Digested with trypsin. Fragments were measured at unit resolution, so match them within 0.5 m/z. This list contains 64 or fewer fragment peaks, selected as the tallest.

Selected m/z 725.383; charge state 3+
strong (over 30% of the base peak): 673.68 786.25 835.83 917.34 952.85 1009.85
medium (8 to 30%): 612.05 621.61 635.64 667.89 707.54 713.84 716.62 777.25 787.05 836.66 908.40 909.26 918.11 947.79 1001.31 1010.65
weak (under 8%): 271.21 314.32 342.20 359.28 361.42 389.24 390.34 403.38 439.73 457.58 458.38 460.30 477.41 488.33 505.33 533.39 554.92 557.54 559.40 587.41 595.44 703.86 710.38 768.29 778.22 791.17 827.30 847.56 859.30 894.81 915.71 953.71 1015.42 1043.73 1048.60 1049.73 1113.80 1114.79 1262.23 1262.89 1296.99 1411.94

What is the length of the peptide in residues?
Residues: 20.

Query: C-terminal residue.
The residue is arginine (R).

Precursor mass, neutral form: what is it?
The value is 2173.127 Da, the product of (m/z − 1.00728) and 3.

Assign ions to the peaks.
359.28 y3 +IAR, 595.44 y5 +HV, 621.61 y11++, 786.25 y14++ +ETV, 835.83 y15++ +V, 917.34 y16++ +Y, 612.05 y16+++, 952.85 y17++ +A, 635.64 y17+++, 1009.85 y18++ +N, 673.68 y18+++, 271.21 b3 +GVN, 505.33 b5 +AY, 488.33 b5-NH3, 587.41 b6-NH3, 777.25 y14-H2O++ or y14-NH3++

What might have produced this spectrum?
GVNAYVETVKAEGFNHVIAR, probability 99%

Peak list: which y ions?
y3, y5, y11, y14, y15, y16, y17 and y18.

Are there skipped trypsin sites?
1 altogether: after K10.